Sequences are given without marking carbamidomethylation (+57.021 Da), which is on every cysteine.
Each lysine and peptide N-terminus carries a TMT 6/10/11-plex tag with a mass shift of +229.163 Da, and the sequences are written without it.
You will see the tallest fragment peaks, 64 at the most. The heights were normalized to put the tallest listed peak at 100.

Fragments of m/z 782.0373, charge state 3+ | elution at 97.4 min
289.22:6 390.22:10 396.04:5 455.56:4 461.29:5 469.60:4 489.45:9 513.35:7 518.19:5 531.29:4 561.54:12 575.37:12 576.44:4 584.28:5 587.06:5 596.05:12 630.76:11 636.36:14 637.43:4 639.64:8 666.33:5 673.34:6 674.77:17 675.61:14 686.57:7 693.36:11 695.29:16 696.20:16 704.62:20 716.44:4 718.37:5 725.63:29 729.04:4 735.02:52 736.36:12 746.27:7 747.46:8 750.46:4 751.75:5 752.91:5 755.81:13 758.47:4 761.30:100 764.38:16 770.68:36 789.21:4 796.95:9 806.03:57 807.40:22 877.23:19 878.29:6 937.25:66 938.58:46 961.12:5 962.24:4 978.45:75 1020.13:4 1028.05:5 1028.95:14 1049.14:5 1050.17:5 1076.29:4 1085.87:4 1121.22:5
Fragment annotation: 289.22 = y2 | 390.22 = y3 | 575.37 = y5 | 576.44 = y5 iso1 | 636.36 = b3 | 637.43 = b3 iso1 | 674.77 = b11-H2O++ | 693.36 = b4 | 695.29 = y14-H2O++ | 704.62 = y14++ | 877.23 = y8 | 878.29 = y8 iso1 | 937.25 = b6 | 978.45 = y9 | 1028.95 = b18++
Call: QMFGPFPSSSATAACNATNR, almost certain
Modifications: only the fixed ones
Precursor error: -1.6 ppm
Intensity explained: 32%
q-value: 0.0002
Organism: Homo sapiens
Measured neutral mass: 2343.090 Da

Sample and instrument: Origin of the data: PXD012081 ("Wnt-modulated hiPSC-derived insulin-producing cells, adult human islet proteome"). Species: Homo sapiens. Sample conditions: run type: fraction series; material: hiPSC-derived pancreatic endocrine cells and adult pancreatic islets (mixed in TMT pool); extract: basic pH reversed-phase peptide fraction. The digesting enzyme was trypsin. Fragmentation was carried out by CID, with Orbitrap Fusion as the instrument. Low-resolution MS/MS; allow 0.5 m/z on fragment masses.